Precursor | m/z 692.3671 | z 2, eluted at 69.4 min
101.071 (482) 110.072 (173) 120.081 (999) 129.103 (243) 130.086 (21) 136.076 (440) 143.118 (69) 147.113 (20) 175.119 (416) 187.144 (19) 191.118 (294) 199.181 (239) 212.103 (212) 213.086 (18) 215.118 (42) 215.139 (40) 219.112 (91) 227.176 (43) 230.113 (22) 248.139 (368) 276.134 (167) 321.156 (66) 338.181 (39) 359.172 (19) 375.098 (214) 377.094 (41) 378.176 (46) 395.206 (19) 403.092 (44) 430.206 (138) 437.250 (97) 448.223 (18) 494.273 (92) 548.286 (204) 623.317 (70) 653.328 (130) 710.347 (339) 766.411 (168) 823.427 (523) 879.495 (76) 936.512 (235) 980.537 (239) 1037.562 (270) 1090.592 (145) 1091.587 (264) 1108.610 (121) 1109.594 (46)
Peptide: AFQTILSE(+57.02)VYR [moderate]
Fragment ions: Q immonium at 101.071, F immonium at 120.081, Y immonium at 136.076, y1 at 175.119, internal TI-CO at 187.144, a2 at 191.118, internal IL-CO at 199.181, internal QT-H2O at 212.103, internal TI at 215.139, b2 at 219.112, internal IL at 227.176, internal QT at 230.113, internal FQ-CO at 248.139, internal FQ at 276.134, y2-NH3 at 321.156, y2 at 338.181, b4-H2O at 430.206, y3 at 437.250, b4 at 448.223, y4 at 623.317, y5 at 710.347, y6 at 823.427, y7 at 936.512, y8 at 1037.562

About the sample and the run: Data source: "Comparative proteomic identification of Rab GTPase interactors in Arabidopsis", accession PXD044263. Material from Arabidopsis thaliana was analysed. Liquid-grown seedling roots treated with NAA; DTSSP crosslinking, microsome solubilisation in CHAPS, anti-GFP magnetic bead co-IP; short SDS-PAGE, in-gel trypsin digestion; C18 nanoLC 60 min gradient, Q Exactive HF, top-12 HCD. Recorded for this sample: strain: Col-0; material: roots; treatment: naphthyl acetic acid; dose: 5 µM; time: 3 days after treatment (17 days growth); medium: 0.3x Murashige and Skoog, 1% sucrose, liquid; extract: anti-GFP co-immunoprecipitation of crosslinked microsomes. The enzyme used for digestion was trypsin.